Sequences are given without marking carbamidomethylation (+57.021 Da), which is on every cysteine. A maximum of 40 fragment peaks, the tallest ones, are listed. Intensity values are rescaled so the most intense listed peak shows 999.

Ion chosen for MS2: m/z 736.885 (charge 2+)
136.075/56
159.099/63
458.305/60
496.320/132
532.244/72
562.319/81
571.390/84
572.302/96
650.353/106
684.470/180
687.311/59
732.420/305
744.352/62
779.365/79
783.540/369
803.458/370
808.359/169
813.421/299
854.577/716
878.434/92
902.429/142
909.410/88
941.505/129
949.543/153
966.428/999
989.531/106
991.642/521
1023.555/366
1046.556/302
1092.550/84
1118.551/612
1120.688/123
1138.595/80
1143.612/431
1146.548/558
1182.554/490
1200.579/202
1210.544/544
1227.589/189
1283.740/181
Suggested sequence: LSEPGWAGIALSGSK
Match confidence: 0.90
Competing matches: nothing close
Chemical formula: C66H105N17O21 | Theoretical neutral mass: 1471.7671 Da | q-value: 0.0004 | Neutral mass: 1471.755 Da
Peaks accounted for:
| m/z | ion |
|---|---|
| 562.32 | y6 |
| 732.42 | y8 |
| 803.46 | y9 |
| 989.53 | y10 |
| 1046.56 | y11 |
| 1143.61 | y12 |
| 572.30 | y12++ |

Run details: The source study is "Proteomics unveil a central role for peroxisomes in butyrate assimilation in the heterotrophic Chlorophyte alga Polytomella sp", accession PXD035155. Species: Polytomella sp. SAG 198.80. The peptides come from proteins digested with trypsin. Instrument: Q Exactive HF.